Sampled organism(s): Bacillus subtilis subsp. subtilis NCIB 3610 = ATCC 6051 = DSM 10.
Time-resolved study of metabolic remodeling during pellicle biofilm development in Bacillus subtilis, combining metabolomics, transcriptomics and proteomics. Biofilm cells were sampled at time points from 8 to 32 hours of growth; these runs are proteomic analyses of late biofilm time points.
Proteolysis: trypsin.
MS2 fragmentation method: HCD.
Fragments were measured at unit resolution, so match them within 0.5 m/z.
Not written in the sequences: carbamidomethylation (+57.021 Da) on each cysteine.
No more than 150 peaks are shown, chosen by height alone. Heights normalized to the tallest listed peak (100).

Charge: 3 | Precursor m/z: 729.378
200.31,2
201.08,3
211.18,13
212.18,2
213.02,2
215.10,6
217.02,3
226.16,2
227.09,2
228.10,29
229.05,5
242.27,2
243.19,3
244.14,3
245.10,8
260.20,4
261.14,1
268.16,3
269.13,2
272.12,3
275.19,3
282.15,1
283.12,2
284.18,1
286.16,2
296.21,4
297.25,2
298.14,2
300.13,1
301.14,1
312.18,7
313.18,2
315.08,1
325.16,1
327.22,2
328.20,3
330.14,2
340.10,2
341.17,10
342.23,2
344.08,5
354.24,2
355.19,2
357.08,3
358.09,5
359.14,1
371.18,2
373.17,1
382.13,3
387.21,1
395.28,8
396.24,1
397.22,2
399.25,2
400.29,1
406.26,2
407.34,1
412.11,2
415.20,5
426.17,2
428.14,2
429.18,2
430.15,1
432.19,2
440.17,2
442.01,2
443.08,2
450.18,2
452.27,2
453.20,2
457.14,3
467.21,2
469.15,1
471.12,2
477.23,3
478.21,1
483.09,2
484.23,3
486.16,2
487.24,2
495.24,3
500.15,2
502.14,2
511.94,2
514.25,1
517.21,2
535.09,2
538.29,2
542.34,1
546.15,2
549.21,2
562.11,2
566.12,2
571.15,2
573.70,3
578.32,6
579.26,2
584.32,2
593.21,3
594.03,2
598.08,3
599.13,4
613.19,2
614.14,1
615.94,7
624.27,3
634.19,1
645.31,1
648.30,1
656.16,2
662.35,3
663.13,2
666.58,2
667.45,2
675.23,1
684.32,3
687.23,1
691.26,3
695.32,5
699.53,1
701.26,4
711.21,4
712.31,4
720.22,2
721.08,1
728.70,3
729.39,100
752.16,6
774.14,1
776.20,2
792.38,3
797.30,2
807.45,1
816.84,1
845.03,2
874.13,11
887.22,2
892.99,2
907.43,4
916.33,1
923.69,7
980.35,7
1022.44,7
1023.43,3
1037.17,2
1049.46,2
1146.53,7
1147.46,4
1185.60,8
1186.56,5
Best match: LNLVDELGFYDDTITAMKK
P(correct): 99%
Modifications: none
Elemental formula: C98H156N22O32S
Bond coverage: 14 of 18
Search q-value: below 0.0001
Source protein: Putative signal peptide peptidase SppA (sppA, O34525)
Residues: 259-277
Organism: Bacillus subtilis
Order taken from the database: L1-N2, D5-E6, G8-F9
Fragment assignments: 275.19 = y2 | 406.26 = y3 | 477.23 = y4 | 578.32 = y5 | 691.26 = y6 | 792.38 = y7 | 907.43 = y8 | 1022.44 = y9 | 1185.60 = y10 | 593.21 = y10++ | 695.32 = y12++ | 752.16 = y13++ | 874.13 = y15++ | 923.69 = y16++ | 228.10 = b2 | 341.17 = b3 | 440.17 = b4 | 684.32 = b6 | 211.18 = b2-NH3 | 1146.53 = b10-H2O | 579.26 = y5 13C | 1023.43 = y9 13C | 1147.46 = b10-H2O 13C | 1186.56 = y10 13C